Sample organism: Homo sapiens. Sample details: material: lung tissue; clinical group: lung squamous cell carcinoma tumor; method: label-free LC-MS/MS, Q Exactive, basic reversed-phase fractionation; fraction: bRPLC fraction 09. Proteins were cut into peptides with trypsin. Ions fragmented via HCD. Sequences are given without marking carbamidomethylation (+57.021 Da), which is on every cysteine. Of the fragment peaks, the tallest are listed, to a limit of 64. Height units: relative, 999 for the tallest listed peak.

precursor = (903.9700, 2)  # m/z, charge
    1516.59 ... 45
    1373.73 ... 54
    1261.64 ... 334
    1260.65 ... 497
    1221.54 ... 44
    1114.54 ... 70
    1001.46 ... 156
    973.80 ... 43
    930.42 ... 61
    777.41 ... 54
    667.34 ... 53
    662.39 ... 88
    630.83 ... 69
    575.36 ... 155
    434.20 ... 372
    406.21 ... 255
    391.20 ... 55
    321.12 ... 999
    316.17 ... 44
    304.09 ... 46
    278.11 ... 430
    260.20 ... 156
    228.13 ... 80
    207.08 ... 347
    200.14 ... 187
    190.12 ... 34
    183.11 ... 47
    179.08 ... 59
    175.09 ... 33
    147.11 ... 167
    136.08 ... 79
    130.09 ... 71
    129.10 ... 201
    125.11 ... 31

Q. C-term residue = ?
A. Residue: lysine (K).

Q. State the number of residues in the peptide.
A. Length: 15 residues.

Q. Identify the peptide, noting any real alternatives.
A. [Carbamyl]-YNILPEKEDSPFALK
Conf.: 99%

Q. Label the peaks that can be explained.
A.
* 129.10 = y1-H2O+
* 130.09 = y1-NH3+
* 136.08 = Imm-Y
* 147.11 = y1+
* 179.08 = a1+
* 200.14 = int NI-CO
* 207.08 = b1+
* 228.13 = int NI
* 260.20 = y2+
* 304.09 = b2-NH3+
* 316.17 = int PFA
* 321.12 = b2+
* 406.21 = a3+
* 434.20 = b3+
* 575.36 = y5+
* 630.83 = y11++
* 662.39 = y6+
* 777.41 = y7+
* 1260.65 = y11+
* 1373.73 = y12+

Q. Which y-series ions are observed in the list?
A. y1, y2, y5, y6, y7, y11 and y12.

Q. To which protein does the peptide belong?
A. Pregnancy zone protein (PZP, P20742), residues 1336 to 1350.